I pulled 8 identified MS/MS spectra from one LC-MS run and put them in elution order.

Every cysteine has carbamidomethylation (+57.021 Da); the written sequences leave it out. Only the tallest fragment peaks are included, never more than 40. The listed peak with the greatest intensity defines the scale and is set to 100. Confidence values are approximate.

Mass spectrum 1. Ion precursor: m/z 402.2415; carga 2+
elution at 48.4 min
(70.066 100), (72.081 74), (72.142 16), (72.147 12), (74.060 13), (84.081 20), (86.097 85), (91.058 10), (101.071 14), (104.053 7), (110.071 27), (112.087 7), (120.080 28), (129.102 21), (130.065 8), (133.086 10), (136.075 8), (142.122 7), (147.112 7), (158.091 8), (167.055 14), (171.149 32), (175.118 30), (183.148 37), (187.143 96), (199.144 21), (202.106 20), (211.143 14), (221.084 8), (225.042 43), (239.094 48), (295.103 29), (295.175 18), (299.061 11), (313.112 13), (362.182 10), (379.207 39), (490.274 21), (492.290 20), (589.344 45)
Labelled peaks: 175.118 (y1); 379.207 (y3); 492.290 (y4); 589.344 (y5); 295.175 (y5(2+)); 158.091 (y1-NH3); 362.182 (y3-NH3); 74.060 (a1); 187.143 (a2); 183.148 (internal-IP-CO); 211.143 (internal-IP); 70.066 (imm(P)); 86.097 (imm(L/I)); 112.087 (imm(R-NH3)); 120.080 (imm(F))
Candidates:
1) TIPLFGR - 95%
Intensity explained: 52%
Order not fixed by the main ion series: T1-I2, F5-G6

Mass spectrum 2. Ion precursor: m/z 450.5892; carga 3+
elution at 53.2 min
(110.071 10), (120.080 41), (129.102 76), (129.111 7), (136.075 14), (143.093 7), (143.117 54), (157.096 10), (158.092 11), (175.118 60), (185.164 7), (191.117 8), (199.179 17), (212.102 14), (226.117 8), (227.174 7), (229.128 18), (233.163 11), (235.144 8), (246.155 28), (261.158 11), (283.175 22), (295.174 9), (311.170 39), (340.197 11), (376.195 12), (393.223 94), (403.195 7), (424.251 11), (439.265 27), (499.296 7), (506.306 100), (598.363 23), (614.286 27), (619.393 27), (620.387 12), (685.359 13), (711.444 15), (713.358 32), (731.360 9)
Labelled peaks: 175.118 (y1); 246.155 (y2); 393.223 (y3); 506.306 (y4); 619.393 (y5); 158.092 (y1-NH3); 229.128 (y2-NH3); 376.195 (y3-NH3); 403.195 (b3-H2O); 614.286 (b6-H2O); 713.358 (b7-H2O); 129.102 (internal-GV-CO); 157.096 (internal-GV); 199.179 (internal-IL-CO); 212.102 (internal-PGG); 227.174 (internal-IL); 233.163 (internal-LF-CO); 261.158 (internal-LF); 283.175 (internal-KPG); 311.170 (internal-PGGV); 340.197 (internal-KPGG); 424.251 (internal-PGGVI); 120.080 (imm(F)); 136.075 (imm(Y))
Candidates:
1) EYKPGGVILFAR - 90%
Intensity explained: 76%
Order not fixed by the main ion series: E1-V7

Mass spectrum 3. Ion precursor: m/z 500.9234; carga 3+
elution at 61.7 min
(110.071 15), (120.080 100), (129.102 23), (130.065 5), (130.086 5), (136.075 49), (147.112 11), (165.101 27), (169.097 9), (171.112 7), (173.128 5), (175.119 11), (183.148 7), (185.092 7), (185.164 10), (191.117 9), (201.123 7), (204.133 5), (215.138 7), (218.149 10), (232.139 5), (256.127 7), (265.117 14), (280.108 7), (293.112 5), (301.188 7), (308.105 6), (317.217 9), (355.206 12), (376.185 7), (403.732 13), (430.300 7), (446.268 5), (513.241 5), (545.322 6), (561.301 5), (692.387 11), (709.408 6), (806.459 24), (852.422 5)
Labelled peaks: 175.119 (y1); 232.139 (y2); 709.408 (y6); 355.206 (y6(2+)); 806.459 (y7); 403.732 (y7(2+)); 293.112 (b2); 692.387 (y6-NH3); 265.117 (a2); 169.097 (internal-PA); 171.112 (internal-LG); 185.092 (internal-SP); 256.127 (internal-SPA); 110.071 (imm(H)); 120.080 (imm(F)); 136.075 (imm(Y))
Candidates:
1) YESPAFPHLNLGR - 90%
Intensity explained: 60%
Order not fixed by the main ion series: Y1-E2, S3-F6, H8-L11

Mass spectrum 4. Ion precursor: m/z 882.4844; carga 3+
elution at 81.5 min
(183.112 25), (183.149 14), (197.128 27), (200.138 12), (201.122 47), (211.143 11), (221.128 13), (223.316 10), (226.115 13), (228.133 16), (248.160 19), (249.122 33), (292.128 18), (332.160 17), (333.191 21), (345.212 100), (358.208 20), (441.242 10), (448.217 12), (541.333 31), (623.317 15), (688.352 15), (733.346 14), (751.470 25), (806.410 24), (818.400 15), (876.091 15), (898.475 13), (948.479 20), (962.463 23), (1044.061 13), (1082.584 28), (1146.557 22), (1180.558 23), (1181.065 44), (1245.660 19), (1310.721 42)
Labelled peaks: 248.160 (y2); 345.212 (y3); 541.333 (y5); 751.470 (y7); 1310.721 (y12); 201.122 (b2); 183.112 (b2-H2O); 1044.061 (b19-H2O(2+))
Candidates:
1) VTFTLTNTESIKPVYEAPLPVPTK - 90%
Intensity explained: 36%
Order not fixed by the main ion series: V1-T2, F3-K12, P13-A17, P18-L19, P20-V21, T23-K24

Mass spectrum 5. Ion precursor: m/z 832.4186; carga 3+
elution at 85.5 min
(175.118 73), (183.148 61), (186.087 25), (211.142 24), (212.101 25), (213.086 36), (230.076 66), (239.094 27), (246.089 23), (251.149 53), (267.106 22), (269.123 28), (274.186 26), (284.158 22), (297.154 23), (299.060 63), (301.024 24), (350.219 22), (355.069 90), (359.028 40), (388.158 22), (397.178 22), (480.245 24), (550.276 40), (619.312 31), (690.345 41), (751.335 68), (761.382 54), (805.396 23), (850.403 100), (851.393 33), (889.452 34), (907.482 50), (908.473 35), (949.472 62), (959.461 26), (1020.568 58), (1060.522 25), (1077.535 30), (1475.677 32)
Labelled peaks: 175.118 (y1); 751.335 (y6); 850.403 (y7); 949.472 (y8); 1077.535 (y9); 1475.677 (y12); 907.482 (b9); 1020.568 (b10); 480.245 (internal-PPDGI)
Candidates:
1) KAVEPPDGILPDWQVVCEVSTR - 90%
Intensity explained: 31%
Order not fixed by the main ion series: K1-I9, P11-W13, C17-T21

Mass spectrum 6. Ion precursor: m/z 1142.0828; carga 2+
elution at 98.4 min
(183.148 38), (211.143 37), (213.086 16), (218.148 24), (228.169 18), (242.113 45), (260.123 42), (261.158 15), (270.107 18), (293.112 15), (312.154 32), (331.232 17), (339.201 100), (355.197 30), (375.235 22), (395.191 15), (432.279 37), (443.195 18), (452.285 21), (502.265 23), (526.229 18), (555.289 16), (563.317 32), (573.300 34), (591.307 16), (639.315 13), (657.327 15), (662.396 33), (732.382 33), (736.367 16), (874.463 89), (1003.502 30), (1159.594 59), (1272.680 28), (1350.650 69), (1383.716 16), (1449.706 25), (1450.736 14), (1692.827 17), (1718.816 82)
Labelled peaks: 218.148 (y2); 331.232 (y3); 432.279 (y4); 563.317 (y5); 662.396 (y6); 874.463 (y8); 1003.502 (y9); 1159.594 (y11); 1272.680 (y12); 1692.827 (y15); 260.123 (b3); 591.307 (b6); 1383.716 (y13-NH3); 242.113 (b3-H2O); 355.197 (b4-H2O); 502.265 (b5-H2O); 573.300 (b6-H2O); 736.367 (b7-H2O); 213.086 (internal-PD); 261.158 (internal-LF); 293.112 (internal-YE); 312.154 (internal-PDV); 443.195 (internal-PDVM); 657.327 (internal-PDVMTL)
Candidates:
1) TGTLFAYEQLGVEPDVMTLAK - 99%
Intensity explained: 56%
Order not fixed by the main ion series: T1-T3, L4-A6, Y7-Q9, G11-V12, P14-D15, A20-K21

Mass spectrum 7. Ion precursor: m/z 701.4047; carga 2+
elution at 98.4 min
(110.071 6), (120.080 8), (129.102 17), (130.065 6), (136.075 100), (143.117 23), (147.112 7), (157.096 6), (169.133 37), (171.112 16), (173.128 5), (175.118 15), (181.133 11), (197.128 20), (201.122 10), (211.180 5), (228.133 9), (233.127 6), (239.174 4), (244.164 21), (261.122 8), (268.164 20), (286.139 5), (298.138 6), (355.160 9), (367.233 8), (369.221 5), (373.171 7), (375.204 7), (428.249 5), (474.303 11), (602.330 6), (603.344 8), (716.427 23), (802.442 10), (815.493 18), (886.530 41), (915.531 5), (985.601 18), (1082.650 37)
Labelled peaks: 175.118 (y1); 474.303 (y4); 603.344 (y5); 716.427 (y6); 815.493 (y7); 886.530 (y8); 985.601 (y9); 1082.650 (y10); 157.096 (b2); 129.102 (a2); 169.133 (internal-PV-CO); 173.128 (internal-SL-CO); 197.128 (internal-PV); 201.122 (internal-SL); 233.127 (internal-YP-CO); 261.122 (internal-YP); 268.164 (internal-PVA); 367.233 (internal-PVAV); 136.075 (imm(Y))
Candidates:
1) GVYPVAVLESLVR - 99%
Intensity explained: 69%
Order not fixed by the main ion series: G1-V2, S10-V12
Likely also present: GLDSLLSIVQMPK, 2+, precursor 700.89. Ions: 147.112 (y1); 171.112 (b2); 244.164 (y2); 286.139 (b3); 373.171 (b4); 375.204 (y3); 602.330 (y5); 802.442 (y7); 915.531 (y8)

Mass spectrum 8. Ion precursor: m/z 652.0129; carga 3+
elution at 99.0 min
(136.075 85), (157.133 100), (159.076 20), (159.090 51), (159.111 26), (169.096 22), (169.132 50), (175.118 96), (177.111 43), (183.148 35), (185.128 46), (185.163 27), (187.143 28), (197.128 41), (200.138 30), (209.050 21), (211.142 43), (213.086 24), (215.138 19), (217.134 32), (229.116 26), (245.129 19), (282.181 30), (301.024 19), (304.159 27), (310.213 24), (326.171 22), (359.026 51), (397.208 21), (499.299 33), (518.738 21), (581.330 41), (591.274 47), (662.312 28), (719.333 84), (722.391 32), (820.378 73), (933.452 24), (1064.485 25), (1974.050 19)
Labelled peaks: 175.118 (y1); 304.159 (y2); 591.274 (y5); 662.312 (y6); 719.333 (y7); 820.378 (y8); 933.452 (y9); 1064.485 (y10); 185.128 (b2); 397.208 (b4); 581.330 (b6); 157.133 (a2); 159.076 (internal-TG); 169.096 (internal-AP); 169.132 (internal-PV-CO); 183.148 (internal-PL-CO); 187.143 (internal-LT-CO); 197.128 (internal-PV); 211.142 (internal-PL); 213.086 (internal-DP); 215.138 (internal-LT); 229.116 (internal-ID); 282.181 (internal-PLA); 310.213 (internal-PVI); 326.171 (internal-IDP)
Candidates:
1) AIDPLAPVIMLTGAGTEER - 99%
Intensity explained: 66%
Order not fixed by the main ion series: A1-I2, D3-P4, L5-A6, P7-I9, G15-E17

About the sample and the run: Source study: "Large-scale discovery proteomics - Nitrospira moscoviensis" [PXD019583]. Material from Nitrospira moscoviensis was analysed. Conditions of this sample: run type: fraction series; strain: M-1; genome: NZ_CP011801.1; material: cells; medium: NOB mineral salts medium with nitrite; setting: membrane bioreactor, steady state; extract: soluble protein fraction, high pH reversed-phase fractionated; fraction: high pH fraction 6. The protease here was trypsin. What were the spectra measured on? Q Exactive.